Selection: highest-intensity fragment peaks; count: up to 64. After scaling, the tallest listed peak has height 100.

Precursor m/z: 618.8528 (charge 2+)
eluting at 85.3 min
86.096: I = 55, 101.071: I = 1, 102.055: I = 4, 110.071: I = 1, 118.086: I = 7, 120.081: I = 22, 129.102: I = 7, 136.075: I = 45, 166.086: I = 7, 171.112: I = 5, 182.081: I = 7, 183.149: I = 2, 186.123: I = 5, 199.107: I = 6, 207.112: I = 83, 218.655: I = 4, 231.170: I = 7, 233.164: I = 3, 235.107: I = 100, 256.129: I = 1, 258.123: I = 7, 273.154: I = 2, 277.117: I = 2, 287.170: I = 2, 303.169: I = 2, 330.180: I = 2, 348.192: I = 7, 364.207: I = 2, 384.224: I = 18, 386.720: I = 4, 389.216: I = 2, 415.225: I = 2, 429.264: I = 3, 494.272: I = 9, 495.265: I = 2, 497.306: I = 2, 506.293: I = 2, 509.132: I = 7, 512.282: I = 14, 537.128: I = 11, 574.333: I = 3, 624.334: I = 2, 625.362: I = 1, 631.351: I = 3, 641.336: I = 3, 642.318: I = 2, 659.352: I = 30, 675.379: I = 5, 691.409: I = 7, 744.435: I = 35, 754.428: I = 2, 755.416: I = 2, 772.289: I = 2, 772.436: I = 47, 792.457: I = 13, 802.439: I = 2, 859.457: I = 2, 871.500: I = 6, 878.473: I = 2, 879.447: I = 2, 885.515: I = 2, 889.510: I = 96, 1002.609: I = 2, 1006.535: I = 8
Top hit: AYLPTGKQFLV - 0.99
Mods: none | Formula: C60H93N13O15 | Precursor error: -0.3 ppm | Bonds covered: 8 of 10 | Residues the ladder does not order: A1-Y2, G6-K7
What each peak is:
* 86.096 = L/I immonium
* 101.071 = Q immonium
* 118.086 = y1
* 120.081 = F immonium
* 136.075 = Y immonium
* 171.112 = internal PT-CO
* 186.123 = internal GK
* 199.107 = internal PT
* 207.112 = a2
* 231.170 = y2
* 235.107 = b2
* 256.129 = internal PTG
* 287.170 = internal TGK
* 330.180 = b3-H2O
* 348.192 = b3
* 384.224 = internal PTGK
* 389.216 = internal QFL
* 495.265 = b9-NH3(2+)
* 506.293 = y4
* 512.282 = internal PTGKQ
* 574.333 = y10-H2O(2+)
* 659.352 = internal PTGKQF
* 691.409 = y6
* 792.457 = y7
* 859.457 = b8
* 871.500 = y8-H2O
* 889.510 = y8
* 1002.609 = y9
* 1006.535 = b9

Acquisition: Material from Homo sapiens was analysed. Experimental condition: extract: MHC class I immunoprecipitated peptides. Digestion: none; peptides measured without protease treatment. Run on orbitrap.